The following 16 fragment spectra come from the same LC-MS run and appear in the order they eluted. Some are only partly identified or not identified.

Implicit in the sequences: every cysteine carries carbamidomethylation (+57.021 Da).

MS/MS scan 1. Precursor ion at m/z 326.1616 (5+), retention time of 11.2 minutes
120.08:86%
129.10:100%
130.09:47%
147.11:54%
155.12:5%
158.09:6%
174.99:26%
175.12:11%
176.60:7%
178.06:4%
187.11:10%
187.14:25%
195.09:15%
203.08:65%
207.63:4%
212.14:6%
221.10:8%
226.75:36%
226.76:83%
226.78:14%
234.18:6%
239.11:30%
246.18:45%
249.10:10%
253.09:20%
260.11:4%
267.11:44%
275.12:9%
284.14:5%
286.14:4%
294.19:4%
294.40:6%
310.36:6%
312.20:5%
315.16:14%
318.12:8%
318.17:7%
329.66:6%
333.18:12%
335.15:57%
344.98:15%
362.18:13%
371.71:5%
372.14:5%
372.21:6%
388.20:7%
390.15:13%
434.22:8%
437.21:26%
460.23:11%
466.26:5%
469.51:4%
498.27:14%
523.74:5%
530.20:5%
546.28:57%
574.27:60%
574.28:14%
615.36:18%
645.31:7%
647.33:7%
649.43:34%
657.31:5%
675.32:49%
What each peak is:
- y1 +K, 147.11
- y2 +V, 246.18
- y4 +HD, 498.27
- y5 2+ +H, 318.17
- b2 +HE, 267.11
- b4 +LG, 437.21
- b5 +H, 574.28
- b6 +T, 675.32
- y1-H2O, 129.10
- y1-NH3, 130.09
- b2-H2O, 249.10
- b3-H2O, 362.18
- b6-H2O, 657.31
- a2, 239.11
- a5, 546.28
- a6, 647.33
- HHD internal, 390.15
Interpretation: HELGHTLGM(ox)HHDVK
Assignment confidence: confident, 99%

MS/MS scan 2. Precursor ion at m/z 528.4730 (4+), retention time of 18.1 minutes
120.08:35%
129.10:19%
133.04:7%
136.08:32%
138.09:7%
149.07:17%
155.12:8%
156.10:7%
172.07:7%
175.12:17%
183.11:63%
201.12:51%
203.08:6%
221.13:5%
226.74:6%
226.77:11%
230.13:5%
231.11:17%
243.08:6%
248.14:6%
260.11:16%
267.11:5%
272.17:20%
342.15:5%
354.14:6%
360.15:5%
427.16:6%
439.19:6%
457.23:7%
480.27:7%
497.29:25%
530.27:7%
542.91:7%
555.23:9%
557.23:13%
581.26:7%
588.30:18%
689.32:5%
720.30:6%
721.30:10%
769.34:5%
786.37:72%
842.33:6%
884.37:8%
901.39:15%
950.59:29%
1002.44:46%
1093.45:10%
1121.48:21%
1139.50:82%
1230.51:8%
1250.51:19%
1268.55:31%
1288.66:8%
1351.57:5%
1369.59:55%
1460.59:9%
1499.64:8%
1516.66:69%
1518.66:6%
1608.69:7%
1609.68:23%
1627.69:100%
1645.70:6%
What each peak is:
- y1 +R, 175.12
- y2 +P, 272.17
- y4 +CR, 588.30
- y6 2+ +CE, 439.19
- y8 +TD, 1093.45
- y9 +H, 1230.51
- y11 +TE, 1460.59
- a2, 201.12
- imm. F, 120.08
- imm. C(cam), 133.04
Interpretation: EVM(ox)QFTEHTDCECRPR
Assignment confidence: leaning, 75%
Alternative assignments: anything else (doubtful, 25%)

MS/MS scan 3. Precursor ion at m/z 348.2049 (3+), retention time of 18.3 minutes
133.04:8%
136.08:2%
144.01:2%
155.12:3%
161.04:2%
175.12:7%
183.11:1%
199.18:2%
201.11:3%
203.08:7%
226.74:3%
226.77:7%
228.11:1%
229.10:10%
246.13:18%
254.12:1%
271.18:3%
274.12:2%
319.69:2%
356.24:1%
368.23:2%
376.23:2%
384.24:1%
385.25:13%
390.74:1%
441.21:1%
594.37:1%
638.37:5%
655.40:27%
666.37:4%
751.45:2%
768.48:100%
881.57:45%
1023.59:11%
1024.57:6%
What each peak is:
- y1 +R, 175.12
- y4 2+ +RPL, 271.18
- y5 +N, 655.40
- y6 +L, 768.48
- y7 +L, 881.57
- b2 +CL, 274.12
- y3-NH3, 368.23
- y5-NH3, 638.37
- y5-NH3 2+, 319.69
- y6-NH3, 751.45
- y6-NH3 2+, 376.23
- a1, 133.04
- a2, 246.13
Interpretation: CLLNRPLR with an M+1 precursor
Assignment confidence: confident, 99%

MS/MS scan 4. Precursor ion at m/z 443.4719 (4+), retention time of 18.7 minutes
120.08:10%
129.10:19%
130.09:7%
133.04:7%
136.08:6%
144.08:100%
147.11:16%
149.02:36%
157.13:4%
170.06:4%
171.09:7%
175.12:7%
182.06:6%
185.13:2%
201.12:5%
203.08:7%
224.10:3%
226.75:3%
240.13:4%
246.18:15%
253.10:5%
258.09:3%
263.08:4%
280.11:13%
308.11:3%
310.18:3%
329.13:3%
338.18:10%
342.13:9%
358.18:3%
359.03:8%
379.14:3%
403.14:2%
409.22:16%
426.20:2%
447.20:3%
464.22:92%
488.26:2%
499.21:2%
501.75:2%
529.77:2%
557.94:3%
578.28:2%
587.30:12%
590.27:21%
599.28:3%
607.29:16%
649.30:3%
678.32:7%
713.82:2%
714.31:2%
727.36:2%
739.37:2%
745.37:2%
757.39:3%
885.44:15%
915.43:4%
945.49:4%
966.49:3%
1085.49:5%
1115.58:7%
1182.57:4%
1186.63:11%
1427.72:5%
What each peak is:
- y1 +K, 147.11
- y2 +V, 246.18
- y5 +PED, 587.30
- y8 +PCA, 915.43
- y12, 1427.72
- y14 3+ +EN(deam), 557.94
- y1-H2O, 129.10
- y1-NH3, 130.09
- a2, 201.12
- imm. C(cam), 133.04
Interpretation: VEN(deam)DRKIPCAPEDVK
Assignment confidence: tentative, 60%
Alternative assignments: anything else (tentative, 40%)

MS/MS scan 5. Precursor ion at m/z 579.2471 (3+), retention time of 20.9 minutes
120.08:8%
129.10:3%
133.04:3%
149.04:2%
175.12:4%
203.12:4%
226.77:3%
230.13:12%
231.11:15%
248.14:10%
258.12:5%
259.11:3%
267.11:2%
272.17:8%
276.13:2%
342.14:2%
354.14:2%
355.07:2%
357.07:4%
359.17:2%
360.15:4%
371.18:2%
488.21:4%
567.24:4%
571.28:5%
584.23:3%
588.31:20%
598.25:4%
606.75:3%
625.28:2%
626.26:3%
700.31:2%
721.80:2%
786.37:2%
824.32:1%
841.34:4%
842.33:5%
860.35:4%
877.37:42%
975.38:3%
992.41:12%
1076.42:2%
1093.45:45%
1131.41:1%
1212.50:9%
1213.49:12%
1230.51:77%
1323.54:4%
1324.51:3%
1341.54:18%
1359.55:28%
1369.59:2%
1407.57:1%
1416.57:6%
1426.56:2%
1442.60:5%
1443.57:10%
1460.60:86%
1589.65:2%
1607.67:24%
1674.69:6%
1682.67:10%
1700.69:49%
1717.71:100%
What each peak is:
- y1 +R, 175.12
- y2 +P, 272.17
- y4 +CR, 588.31
- y6 +CE, 877.37
- y7 +D, 992.41
- y8 +T, 1093.45
- y9 +H, 1230.51
- y10 +E, 1359.55
- y11 +T, 1460.60
- y12 +F, 1607.67
- b2 +QF, 276.13
- y4-NH3, 571.28
- y5-NH3, 700.31
- y6-NH3, 860.35
- y7-NH3, 975.38
- y8-NH3, 1076.42
- y9-H2O, 1212.50
- y9-NH3, 1213.49
- y9-H2O 2+, 606.75
- y10-H2O, 1341.54
- y11-H2O, 1442.60
- y11-NH3, 1443.57
- y11-H2O 2+, 721.80
- y12-H2O, 1589.65
- b2-H2O, 258.12
- b2-NH3, 259.11
- b3-NH3, 360.15
- b5-H2O, 625.28
- b5-NH3, 626.26
- b7-H2O, 841.34
- b7-NH3, 842.33
- b9-NH3, 1131.41
- a2, 248.14
- EH internal, 267.11
- HTD internal, 354.14
- imm. F, 120.08
- imm. C(cam), 133.04
Interpretation: QFTEHTDCECRPR
Assignment confidence: confident, 99%

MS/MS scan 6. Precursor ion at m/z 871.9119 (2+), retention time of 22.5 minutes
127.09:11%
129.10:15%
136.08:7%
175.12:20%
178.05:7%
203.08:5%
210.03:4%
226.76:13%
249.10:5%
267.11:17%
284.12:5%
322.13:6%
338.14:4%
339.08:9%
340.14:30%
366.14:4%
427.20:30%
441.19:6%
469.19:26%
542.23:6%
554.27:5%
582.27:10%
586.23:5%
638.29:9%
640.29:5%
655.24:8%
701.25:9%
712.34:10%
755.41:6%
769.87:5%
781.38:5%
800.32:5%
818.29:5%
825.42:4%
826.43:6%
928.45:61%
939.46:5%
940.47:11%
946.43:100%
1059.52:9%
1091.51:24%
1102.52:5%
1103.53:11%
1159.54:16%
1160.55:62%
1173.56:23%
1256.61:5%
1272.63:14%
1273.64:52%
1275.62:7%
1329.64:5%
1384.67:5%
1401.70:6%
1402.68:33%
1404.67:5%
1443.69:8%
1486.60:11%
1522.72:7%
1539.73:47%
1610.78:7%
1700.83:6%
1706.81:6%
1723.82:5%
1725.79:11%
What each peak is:
- y1 +R, 175.12
- y3 +HD, 427.20
- y4 +D, 542.23
- y6 +GI, 712.34
- y7 +L, 825.42
- y8 +N, 939.46
- y9 +Y, 1102.52
- y10 +G, 1159.54
- y11 +L, 1272.63
- y13 2+ +HE, 769.87
- b2 +MA, 203.08
- b3 +H, 340.14
- b4 +E, 469.19
- b5 +L, 582.27
- y5-NH3, 638.29
- b3-H2O, 322.13
- a4, 441.19
- AHE internal, 338.14
- imm. Y, 136.08
- y8 iso1, 940.47
- y9 iso1, 1103.53
- y10 iso1, 1160.55
- y11 iso1, 1273.64
Interpretation: MAHELGYNLGIDHDR with an M+2 precursor
Assignment confidence: confident, 99%

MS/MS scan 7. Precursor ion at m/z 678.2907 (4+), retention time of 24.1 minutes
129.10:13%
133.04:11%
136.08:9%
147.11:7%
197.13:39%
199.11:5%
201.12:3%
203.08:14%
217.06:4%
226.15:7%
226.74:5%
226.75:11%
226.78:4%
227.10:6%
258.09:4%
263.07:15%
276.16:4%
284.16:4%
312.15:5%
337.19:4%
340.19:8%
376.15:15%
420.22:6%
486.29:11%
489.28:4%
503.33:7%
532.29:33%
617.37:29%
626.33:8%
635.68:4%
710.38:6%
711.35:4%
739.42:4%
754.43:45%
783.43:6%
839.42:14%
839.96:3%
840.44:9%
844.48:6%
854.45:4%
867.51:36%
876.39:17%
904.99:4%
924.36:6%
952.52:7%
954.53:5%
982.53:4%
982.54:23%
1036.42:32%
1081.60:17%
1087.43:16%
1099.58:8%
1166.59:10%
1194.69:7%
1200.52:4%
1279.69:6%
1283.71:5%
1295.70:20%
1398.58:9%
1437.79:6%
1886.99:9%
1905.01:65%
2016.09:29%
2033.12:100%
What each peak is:
- y1 +K, 147.11
- y4 +PCK, 532.29
- y8, 876.39
- y9 +C, 1036.42
- b2 +M(ox)D, 263.07
- b3 +I, 376.15
- y1-H2O, 129.10
- b3-CH4SO, 312.15
- b12-CH4SO, 1398.58
- imm. C(cam), 133.04
- imm. Y, 136.08
Interpretation: M(ox)DIYTYSREN(deam)GDIVCGGDDPCKK
Assignment confidence: fairly confident, 90%

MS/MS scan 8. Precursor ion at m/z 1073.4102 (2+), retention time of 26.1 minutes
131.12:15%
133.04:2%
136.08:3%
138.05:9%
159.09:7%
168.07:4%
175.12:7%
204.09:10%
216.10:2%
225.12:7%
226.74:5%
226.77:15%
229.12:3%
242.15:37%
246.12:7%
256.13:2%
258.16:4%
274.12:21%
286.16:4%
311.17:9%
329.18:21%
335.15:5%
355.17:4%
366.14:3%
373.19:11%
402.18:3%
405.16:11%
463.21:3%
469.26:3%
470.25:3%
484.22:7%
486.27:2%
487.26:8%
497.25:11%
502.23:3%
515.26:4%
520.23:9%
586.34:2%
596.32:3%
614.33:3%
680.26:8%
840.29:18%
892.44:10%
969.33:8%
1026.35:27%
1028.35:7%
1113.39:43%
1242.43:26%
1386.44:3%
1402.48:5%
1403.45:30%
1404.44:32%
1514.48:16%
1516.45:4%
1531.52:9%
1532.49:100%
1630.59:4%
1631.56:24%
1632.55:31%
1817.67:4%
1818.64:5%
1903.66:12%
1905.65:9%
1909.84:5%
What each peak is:
- y1 +R, 175.12
- y2 +C, 335.15
- y3 +Q, 463.21
- y4 +G, 520.23
- y5 +C, 680.26
- y6 +C, 840.29
- y7 +E, 969.33
- y8 +G, 1026.35
- y9 +S, 1113.39
- y10 +E, 1242.43
- y11 +C, 1402.48
- y12 +E, 1531.52
- y13 +V, 1630.59
- y15 +SW, 1903.66
- b2 +LQ, 242.15
- b3 +S, 329.18
- b4 +W, 515.26
- b5 +V, 614.33
- y12-NH3, 1514.48
- b2-NH3, 225.12
- b3-H2O, 311.17
- b4-H2O, 497.25
- b5-H2O, 596.32
- a4, 487.26
- a5, 586.34
- QS internal, 216.10
- VE internal, 229.12
- SW-CO internal, 246.12
- WV-CO internal, 258.16
- SW internal, 274.12
- WV internal, 286.16
- SWV-H2O internal, 355.17
- SWV internal, 373.19
- QSW internal, 402.18
- SWVE internal, 502.23
- imm. C(cam), 133.04
- imm. W, 159.09
Interpretation: LQSWVECESGECCGQCR with an M+1 precursor
Assignment confidence: fairly confident, 90%

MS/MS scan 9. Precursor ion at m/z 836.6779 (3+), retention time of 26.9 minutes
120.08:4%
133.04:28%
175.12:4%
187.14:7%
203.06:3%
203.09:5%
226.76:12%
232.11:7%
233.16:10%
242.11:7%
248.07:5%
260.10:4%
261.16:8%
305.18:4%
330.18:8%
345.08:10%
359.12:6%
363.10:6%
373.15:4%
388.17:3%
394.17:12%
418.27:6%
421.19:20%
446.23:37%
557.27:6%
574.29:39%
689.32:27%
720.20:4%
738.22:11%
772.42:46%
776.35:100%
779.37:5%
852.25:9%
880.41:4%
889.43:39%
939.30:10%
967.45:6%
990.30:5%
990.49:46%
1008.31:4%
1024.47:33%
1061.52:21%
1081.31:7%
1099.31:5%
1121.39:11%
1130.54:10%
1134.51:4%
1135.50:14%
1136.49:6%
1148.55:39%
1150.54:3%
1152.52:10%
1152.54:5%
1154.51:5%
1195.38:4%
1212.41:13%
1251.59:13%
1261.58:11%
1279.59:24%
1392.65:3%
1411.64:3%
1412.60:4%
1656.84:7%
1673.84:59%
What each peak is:
- y1 +R, 175.12
- y4 +PSS, 446.23
- y6 +NE, 689.32
- y7 +S, 776.35
- y8 +I, 889.43
- y9 +T, 990.49
- y10 +A, 1061.52
- y11 +S, 1148.55
- b2 +DS, 203.06
- b3 +C, 363.10
- b7, 738.22
- b8 +N, 852.25
- b9 +S, 939.30
- b11 +CI, 1212.41
- y5-H2O, 557.27
- y11-H2O, 1130.54
- b3-H2O, 345.08
- b7-H2O, 720.20
- b10-H2O, 1081.31
- b11-NH3, 1195.38
- SC internal, 248.07
- imm. C(cam), 133.04
Interpretation: DSCSCGANSCIM(ox)SATISNEPSSR with an M+1 precursor
Assignment confidence: fairly confident, 90%

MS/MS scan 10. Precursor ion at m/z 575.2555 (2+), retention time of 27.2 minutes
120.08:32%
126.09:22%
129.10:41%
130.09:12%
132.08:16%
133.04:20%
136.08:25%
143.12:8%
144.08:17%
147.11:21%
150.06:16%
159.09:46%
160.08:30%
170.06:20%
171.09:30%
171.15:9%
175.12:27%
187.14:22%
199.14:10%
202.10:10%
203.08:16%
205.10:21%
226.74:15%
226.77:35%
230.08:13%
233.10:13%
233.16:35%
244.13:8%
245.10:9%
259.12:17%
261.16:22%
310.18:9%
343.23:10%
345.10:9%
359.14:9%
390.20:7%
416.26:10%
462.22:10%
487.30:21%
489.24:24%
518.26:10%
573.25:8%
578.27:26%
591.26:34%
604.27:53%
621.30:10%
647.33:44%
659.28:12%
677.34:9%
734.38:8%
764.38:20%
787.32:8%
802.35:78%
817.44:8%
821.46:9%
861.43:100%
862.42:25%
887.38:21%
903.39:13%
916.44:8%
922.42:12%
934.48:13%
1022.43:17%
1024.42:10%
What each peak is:
- y1 +M, 150.06
- y5, 621.30
- y6 +L, 734.38
- b2 +ND, 230.08
- b3 +D, 345.10
- b8, 887.38
- y4-NH3, 489.24
- y5-NH3, 604.27
Interpretation: NDDALDKDLM
Assignment confidence: leaning, 80%
Alternative assignments: anything else (doubtful, 20%)

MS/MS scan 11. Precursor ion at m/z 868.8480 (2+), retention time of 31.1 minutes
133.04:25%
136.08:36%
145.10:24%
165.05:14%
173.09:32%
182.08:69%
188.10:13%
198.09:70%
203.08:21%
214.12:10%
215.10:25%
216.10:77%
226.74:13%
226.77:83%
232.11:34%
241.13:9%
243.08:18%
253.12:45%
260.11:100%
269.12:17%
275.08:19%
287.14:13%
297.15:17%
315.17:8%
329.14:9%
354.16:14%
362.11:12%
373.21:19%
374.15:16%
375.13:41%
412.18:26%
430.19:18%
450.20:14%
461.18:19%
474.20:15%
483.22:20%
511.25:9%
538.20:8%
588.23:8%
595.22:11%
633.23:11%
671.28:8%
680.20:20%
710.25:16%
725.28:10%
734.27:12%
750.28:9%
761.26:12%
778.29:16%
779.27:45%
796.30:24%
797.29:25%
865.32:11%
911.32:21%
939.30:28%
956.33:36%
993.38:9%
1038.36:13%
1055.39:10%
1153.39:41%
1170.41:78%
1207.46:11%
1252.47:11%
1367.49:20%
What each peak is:
- y1 +Y, 182.08
- y2 +A, 253.12
- y3 +T, 354.16
- b2 +VC, 260.11
- b3 +N, 374.15
- b4 +S, 461.18
- b6 +N(deam)G, 633.23
- b7 +Y, 796.30
- b8 +C, 956.33
- b9 +V, 1055.39
- b10 +D, 1170.41
- y4-H2O, 450.20
- b7-H2O, 778.29
- b7-NH3, 779.27
- b8-NH3, 939.30
- b9-NH3, 1038.36
- b10-NH3, 1153.39
- b11-NH3, 1252.47
- a2, 232.11
- TA-CO internal, 145.10
- TA internal, 173.09
- NT-CO internal, 188.10
- NT-H2O internal, 198.09
- VN internal, 214.12
- VD internal, 215.10
- NT internal, 216.10
- NTA-H2O internal, 269.12
- CN internal, 275.08
- NTA internal, 287.14
- VNT-H2O internal, 297.15
- VNT internal, 315.17
- DVN internal, 329.14
- CNS internal, 362.11
- CVD internal, 375.13
- DVNT internal, 430.19
- CVDV internal, 474.20
- YCVD internal, 538.20
- imm. C(cam), 133.04
- imm. Y, 136.08
Interpretation: VCNSN(deam)GYCVDVNTAY
Assignment confidence: fairly confident, 90%

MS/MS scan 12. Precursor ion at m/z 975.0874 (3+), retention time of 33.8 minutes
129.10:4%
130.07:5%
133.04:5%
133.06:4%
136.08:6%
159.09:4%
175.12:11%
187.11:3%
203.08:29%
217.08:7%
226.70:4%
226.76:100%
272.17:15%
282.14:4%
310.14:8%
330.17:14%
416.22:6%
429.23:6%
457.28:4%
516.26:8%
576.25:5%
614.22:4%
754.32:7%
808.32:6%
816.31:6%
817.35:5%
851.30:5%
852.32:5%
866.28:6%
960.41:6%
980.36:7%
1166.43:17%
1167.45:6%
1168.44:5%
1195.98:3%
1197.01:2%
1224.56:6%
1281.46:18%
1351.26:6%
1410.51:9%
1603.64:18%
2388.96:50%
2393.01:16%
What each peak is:
- y1 +R, 175.12
- y2 +P, 272.17
- y4 +GS, 416.22
- y5 +C, 576.25
- y8 +ECD, 980.36
- y10 +GE, 1166.43
- b2 +TD, 217.08
- b3 +I, 330.17
- b4 +V, 429.23
- b5 +S, 516.26
- y21-NH3, 2388.96
- SPP internal, 282.14
- imm. C(cam), 133.04
Interpretation: TDIVSPPVCGNELLEMGEECDCGSPR with an M+2 precursor
Assignment confidence: fairly confident, 90%

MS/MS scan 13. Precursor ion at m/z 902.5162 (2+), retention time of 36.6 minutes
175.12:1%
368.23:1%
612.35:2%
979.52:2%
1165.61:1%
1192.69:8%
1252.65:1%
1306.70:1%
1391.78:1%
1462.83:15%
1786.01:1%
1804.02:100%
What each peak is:
- y1 +R, 175.12
- y10, 1192.69
- y12 +NR, 1462.83
- b5, 612.35
- b11, 1306.70
- y3-NH3, 368.23
- p, 1804.02
Interpretation: LIDNRPPCILNIPLR
Assignment confidence: fairly confident, 90%

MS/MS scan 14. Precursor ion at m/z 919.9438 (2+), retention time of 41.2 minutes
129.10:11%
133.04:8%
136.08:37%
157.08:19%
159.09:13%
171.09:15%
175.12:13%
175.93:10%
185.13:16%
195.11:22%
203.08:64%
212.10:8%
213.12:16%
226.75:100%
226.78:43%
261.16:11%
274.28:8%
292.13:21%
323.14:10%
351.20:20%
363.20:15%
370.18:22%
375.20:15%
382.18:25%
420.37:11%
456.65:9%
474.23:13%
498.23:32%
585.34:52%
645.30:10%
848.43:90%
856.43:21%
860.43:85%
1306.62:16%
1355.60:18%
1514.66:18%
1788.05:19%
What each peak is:
- y2 +NK, 261.16
- y5 +PNI, 585.34
- b3 +AGY, 292.13
- y1-H2O, 129.10
- imm. Y, 136.08
- imm. W, 159.09
Interpretation: AGYLESWDSLMPNINK with an M+1 precursor
Assignment confidence: tentative, 60%
Alternative assignments: anything else (tentative, 40%)

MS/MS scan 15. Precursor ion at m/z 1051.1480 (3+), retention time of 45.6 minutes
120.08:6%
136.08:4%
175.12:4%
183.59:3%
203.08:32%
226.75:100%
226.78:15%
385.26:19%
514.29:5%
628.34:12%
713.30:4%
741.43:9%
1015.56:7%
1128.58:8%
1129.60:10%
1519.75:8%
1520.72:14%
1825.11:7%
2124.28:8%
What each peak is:
- y1 +R, 175.12
- y3 +PL, 385.26
- y4 +E, 514.29
- y5 +N, 628.34
- y6 +L, 741.43
- y9 +NCL, 1128.58
- y12 +NNY, 1519.75
- imm. F, 120.08
- imm. Y, 136.08
Interpretation: FSDCSLNQYSSDLINNYNCLLNEPLR with an M+2 precursor
Assignment confidence: leaning, 75%
Alternative assignments: FSDCSLNQYSSDLIN(deam)NYNCLLNEPLR with an M+1 precursor (doubtful, 5%); FSDCSLNQYSSDLINN(deam)YNCLLNEPLR with an M+1 precursor (doubtful, 5%)
Deamidation and a 13C precursor both add about 1 Da.

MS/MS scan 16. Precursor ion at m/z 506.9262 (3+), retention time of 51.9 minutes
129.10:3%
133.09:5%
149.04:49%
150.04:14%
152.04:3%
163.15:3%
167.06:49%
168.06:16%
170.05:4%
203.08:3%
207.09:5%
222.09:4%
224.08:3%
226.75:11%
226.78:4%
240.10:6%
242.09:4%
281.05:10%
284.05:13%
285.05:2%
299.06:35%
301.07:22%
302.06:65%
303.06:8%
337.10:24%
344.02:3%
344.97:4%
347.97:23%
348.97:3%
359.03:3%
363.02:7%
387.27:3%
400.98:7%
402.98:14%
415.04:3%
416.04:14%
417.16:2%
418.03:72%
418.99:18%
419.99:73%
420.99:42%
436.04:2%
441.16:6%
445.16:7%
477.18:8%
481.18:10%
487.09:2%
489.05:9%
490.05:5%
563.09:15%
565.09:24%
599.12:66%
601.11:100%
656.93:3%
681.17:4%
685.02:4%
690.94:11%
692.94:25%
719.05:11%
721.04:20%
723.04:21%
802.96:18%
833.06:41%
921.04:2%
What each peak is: none
Interpretation: not identified

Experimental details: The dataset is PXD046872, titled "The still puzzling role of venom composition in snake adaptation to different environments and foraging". Venoms from five sympatric pit viper species (Bothrocophias hyoprora, Bothrops taeniatus, Bothrops bilineatus smaragdinus, Bothrops brazili, Bothrops atrox) collected in the wild in the Amazon rainforest were compared. The aim was to see whether venom composition relates to arboreal versus terrestrial habitat or to species dispersal. Venom gland transcriptomes served as the database for shotgun proteomics of venoms pooled per species, each injected three times. Conditions of this sample: material: venom (pooled per species); extract: in-solution tryptic digest (FASP); setting: wild-caught, Amazon rainforest. Digestion protease: trypsin. Instrument used: Orbitrap Exploris 480.